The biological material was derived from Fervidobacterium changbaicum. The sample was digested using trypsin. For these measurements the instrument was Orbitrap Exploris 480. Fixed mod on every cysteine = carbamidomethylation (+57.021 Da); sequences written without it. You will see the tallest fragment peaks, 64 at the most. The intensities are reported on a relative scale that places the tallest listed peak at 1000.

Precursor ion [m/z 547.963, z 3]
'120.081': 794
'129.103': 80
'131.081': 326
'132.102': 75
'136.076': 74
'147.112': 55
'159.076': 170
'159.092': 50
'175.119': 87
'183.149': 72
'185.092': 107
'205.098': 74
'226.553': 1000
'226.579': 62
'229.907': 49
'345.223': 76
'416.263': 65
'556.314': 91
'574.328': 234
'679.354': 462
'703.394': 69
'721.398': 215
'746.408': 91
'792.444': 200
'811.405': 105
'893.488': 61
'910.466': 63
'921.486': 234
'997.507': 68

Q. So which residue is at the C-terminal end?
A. Arginine, i.e. R.

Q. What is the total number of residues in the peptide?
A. Its length is 14 residues.

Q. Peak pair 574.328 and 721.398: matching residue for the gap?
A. The distance between the peaks is 147.070, which fits the residue mass of phenylalanine (F), 147.068.

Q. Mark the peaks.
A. 120.081 [imm. F], 679.354 [b5], 131.081 [GT-CO internal], 921.486 [b7], 574.328 [y6], 721.398 [y7], 792.444 [b6], 159.076 [GT internal], 556.314 [y6-H2O], 175.119 [y1], 345.223 [y3], 205.098 [FG internal], 703.394 [y7-H2O], 416.263 [y4], 893.488 [a7]

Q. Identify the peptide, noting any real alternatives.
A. RFLFDLEFGTAGLR (99%)

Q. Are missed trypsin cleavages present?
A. 1 left uncut: after R1.

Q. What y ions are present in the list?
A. y1, y3, y4, y6 and y7.

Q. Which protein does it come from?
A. Phospho-sugar mutase (CBS1_03985, A0ABX5QRM6), residues 38 to 51.